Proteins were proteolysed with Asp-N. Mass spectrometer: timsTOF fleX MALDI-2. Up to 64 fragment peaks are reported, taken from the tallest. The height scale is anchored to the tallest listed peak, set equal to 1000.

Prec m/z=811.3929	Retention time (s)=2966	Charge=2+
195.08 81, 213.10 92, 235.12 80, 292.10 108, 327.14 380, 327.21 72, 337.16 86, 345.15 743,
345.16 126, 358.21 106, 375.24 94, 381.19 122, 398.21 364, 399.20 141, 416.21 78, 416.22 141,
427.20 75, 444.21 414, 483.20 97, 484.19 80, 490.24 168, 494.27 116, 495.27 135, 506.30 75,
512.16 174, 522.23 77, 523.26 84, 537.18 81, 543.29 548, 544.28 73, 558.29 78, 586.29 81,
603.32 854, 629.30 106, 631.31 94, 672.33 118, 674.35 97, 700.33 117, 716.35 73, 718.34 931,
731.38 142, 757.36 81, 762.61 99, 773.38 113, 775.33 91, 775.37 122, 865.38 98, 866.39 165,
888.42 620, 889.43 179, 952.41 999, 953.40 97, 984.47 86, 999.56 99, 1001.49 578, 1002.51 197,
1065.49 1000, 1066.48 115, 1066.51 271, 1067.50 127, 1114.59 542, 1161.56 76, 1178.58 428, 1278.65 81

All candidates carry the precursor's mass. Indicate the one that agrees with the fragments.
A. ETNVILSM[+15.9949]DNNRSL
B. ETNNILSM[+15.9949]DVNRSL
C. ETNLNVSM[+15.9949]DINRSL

A

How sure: 99%
Marked peaks: y5 at 603.32 | y6 at 718.34 | y7 at 865.38 | y8 at 952.41 | y9 at 1065.49 | y10 at 1178.58 | b3 at 345.15 | b4 at 444.21 | y3-NH3 at 358.21 | y5-NH3 at 586.29 | y6-H2O at 700.33 | y8-CH4SO at 888.42 | y10-CH4SO at 1114.59 | y10-NH3 at 1161.56 | b3-H2O at 327.14